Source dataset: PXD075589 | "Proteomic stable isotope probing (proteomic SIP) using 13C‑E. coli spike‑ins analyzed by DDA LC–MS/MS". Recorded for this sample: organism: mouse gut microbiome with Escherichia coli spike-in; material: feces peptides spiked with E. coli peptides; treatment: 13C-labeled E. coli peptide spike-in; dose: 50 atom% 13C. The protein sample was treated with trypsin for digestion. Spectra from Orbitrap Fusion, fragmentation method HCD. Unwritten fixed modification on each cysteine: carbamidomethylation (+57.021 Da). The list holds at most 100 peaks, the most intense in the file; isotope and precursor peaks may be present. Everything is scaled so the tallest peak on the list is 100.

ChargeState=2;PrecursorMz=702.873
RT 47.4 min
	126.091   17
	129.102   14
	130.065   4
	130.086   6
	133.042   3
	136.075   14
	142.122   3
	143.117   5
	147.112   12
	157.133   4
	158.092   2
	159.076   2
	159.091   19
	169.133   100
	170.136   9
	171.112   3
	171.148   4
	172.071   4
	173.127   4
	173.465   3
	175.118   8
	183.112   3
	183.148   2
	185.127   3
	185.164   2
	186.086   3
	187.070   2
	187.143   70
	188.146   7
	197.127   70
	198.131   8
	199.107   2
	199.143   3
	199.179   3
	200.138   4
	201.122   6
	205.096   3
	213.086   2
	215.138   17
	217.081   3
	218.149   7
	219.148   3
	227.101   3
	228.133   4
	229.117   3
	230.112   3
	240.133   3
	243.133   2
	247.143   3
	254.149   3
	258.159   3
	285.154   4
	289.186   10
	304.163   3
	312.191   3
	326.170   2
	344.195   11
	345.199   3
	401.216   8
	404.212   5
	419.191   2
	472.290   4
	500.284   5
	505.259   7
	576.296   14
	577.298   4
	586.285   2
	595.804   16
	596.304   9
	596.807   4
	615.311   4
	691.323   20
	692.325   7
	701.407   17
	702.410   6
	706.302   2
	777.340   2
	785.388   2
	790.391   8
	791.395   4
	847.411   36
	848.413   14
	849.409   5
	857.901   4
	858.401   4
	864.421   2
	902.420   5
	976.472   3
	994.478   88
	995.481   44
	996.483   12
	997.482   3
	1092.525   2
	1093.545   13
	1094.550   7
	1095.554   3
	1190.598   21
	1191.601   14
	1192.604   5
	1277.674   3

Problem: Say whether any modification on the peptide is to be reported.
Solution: The answer is no.

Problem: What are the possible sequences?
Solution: TIPVFGVDATDAAK
Reliability: 0.99

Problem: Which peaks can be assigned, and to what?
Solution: y1-18 129.102; y1-17 130.086; y1 147.112; internal DA-28 159.076; internal DA 187.070; a2 187.143; a2 13C 188.146; b2-18 197.127; b2-18 13C 198.131; y2-18 200.138; y2-17 201.122; internal FG 205.096; b2 215.138; internal TD 217.081; y2 218.149; internal VF-28 219.148; internal VF 247.143; y3 289.186; internal VFG 304.163; b3 312.191; internal PVF 344.195; internal PVF 13C 345.199; internal PVFG 401.216; y4 404.212; internal FGVD 419.191; internal PVFGV 500.284; y5 505.259; y6 576.296; y6 13C 577.298; y12^2+ 595.804; y12^2+ 13C 596.304; y12^2+ 13C2 596.807; internal PVFGVD 615.311; y7 691.323; y7 13C 692.325; y8 790.391; y8 13C 791.395; y9 847.411; y9 13C 848.413; y9 13C2 849.409; y10-18 976.472; y10 994.478; y10 13C 995.481; y10 13C2 996.483; y10 13C3 997.482; y11 1093.545; y11 13C 1094.550; y11 13C2 1095.554; y12 1190.598; y12 13C 1191.601; y12 13C2 1192.604

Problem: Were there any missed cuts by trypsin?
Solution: Zero.

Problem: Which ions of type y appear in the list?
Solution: y1, y2, y3, y4, y5, y6, y7, y8, y9, y10, y11 and y12.

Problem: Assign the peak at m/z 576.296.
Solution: What appears at m/z 576.296 is y6, namely the last 6 residues (ATDAAK), charge 1+.